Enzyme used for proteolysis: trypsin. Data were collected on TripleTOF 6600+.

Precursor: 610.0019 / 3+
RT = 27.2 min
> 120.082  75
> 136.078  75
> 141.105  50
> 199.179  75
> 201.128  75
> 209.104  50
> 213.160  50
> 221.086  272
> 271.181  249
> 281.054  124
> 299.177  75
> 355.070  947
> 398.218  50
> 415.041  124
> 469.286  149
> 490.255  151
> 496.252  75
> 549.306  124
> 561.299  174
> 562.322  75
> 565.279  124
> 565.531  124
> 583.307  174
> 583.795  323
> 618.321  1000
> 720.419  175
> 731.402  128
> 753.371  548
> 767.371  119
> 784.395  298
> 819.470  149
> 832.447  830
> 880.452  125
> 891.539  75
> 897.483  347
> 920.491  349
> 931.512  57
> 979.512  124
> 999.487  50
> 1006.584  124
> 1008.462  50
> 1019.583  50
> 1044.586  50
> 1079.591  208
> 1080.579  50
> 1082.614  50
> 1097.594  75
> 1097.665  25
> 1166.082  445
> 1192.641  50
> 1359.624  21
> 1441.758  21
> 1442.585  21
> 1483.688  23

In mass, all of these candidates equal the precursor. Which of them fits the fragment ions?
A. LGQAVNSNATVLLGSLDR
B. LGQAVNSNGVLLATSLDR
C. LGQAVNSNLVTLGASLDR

(C)

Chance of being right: 0.99
What each peak is: 213.160 int LV, 271.181 a(3), 299.177 b(3), 469.286 b(5), 490.255 y(4), 561.299 y(5), 618.321 y(6), 731.402 y(7), 767.371 b(8)-NH3, 784.395 b(8), 832.447 y(8), 880.452 b(9)-NH3, 897.483 b(9), 931.512 y(9), 979.512 b(10)-NH3, 1044.586 y(10), 1079.591 b(11)-H2O, 1080.579 b(11)-NH3, 1097.594 b(11), 1441.758 y(14)-NH3